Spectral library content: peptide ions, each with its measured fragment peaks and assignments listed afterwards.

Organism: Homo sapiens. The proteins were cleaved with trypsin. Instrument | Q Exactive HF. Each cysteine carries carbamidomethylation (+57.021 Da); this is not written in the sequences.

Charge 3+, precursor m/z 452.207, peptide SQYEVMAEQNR
120.081[11.7];129.102[13.9];136.076[18.0] [imm. Y];
159.092[32.5];159.113[17.2];170.061[9.8];
175.119[42.8] [y1];181.061[25.0];185.165[17.5];
187.109[10.4];187.144[8.3];199.071[14.3] [b2-NH3];
201.123[11.9];213.160[8.9];216.098[100.0] [b2];
272.172[27.8];289.163[8.1] [y2];293.113[16.5];
310.166[8.1];357.723[8.1];379.160[11.5] [b3];
392.180[8.5] [int YEV];417.221[22.0] [y3];488.284[17.8];
508.204[13.9] [b4];513.249[8.7];529.273[18.7];
530.277[23.6];546.265[25.7] [y4];575.315[72.0];
617.300[50.2] [y5];619.323[8.0];626.365[8.7];
688.399[96.3];690.339[11.9];715.359[10.0];
716.356[33.3];748.340[10.9] [y6];799.432[16.2];
803.388[49.1]
Confidence: 99%

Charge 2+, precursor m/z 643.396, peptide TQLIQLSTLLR
119.082[13.6];120.081[32.3];128.107[4.3];
129.102[6.2];136.076[12.5];143.118[6.3];
147.113[4.5];158.045[14.2];171.113[4.1];
173.128[3.8];175.119[11.1] [y1];185.129[5.8];
195.076[6.2];199.180[4.9];201.123[7.1];
203.067[6.6];229.118[4.7];230.114[41.0] [b2];
231.061[27.9];233.165[7.4];273.072[15.3];
298.140[6.0];318.181[9.6];342.093[4.5];
343.198[16.5] [b3];360.103[7.4];370.089[10.8];
388.099[100.0];455.176[10.3];473.188[40.9];
501.183[49.3];572.220[5.2];589.368[9.1] [y5];
627.383[15.8];702.452[11.6] [y6];742.414[5.1];
830.511[31.1] [y7];855.497[8.8];943.595[24.3] [y8];
1056.679[25.0] [y9]
Confidence: 99%